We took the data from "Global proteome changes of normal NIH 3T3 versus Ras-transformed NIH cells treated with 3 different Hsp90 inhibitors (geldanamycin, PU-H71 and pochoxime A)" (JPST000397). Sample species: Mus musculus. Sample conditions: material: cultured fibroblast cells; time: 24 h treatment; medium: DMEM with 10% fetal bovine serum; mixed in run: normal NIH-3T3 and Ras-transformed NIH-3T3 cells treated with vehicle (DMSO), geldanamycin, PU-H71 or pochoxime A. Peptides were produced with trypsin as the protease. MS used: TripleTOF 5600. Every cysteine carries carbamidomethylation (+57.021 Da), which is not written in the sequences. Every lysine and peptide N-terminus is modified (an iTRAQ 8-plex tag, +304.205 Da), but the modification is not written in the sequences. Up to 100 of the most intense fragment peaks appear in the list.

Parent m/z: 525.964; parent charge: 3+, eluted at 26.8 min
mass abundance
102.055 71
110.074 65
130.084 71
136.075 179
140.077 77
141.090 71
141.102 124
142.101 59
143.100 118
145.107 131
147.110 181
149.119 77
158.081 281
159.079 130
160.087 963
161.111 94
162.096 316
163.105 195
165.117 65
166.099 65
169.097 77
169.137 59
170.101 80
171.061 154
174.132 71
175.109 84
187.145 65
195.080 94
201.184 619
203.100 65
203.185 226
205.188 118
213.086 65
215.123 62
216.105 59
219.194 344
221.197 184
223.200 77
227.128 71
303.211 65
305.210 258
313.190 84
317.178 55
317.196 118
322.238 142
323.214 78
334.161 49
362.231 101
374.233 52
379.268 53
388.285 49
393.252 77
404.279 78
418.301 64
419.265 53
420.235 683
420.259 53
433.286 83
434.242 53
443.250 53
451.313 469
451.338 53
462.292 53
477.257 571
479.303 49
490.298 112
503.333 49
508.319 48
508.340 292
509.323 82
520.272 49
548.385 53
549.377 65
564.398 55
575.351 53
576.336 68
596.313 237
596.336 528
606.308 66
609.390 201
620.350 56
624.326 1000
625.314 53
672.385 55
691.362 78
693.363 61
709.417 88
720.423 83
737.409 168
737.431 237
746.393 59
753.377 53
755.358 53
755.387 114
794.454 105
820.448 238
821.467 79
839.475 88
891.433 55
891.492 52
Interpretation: DGFLTETGK [secure]
Mods: only the fixed ones; Calculated mass: 1574.8765 Da; Matched intensity: 35%; Cleavages seen: 7 of 8; Source protein: Zinc finger ZZ-type and EF-hand domain-containing protein 1 (Zzef1, Q5SSH7); Measured neutral mass: 1574.870 Da; Residues the ladder does not order: T5-E6
Peaks accounted for:
451.313 → y1
508.340 → y2
609.390 → y3
839.475 → y5
420.235 → b1
477.257 → b2
624.326 → b3
737.409 → b4
720.423 → y4-H2O
821.467 → y5-H2O
606.308 → b3-H2O
820.448 → b5-H2O
596.336 → a3
709.417 → a4
102.055 → imm(E)
305.210 → tag ion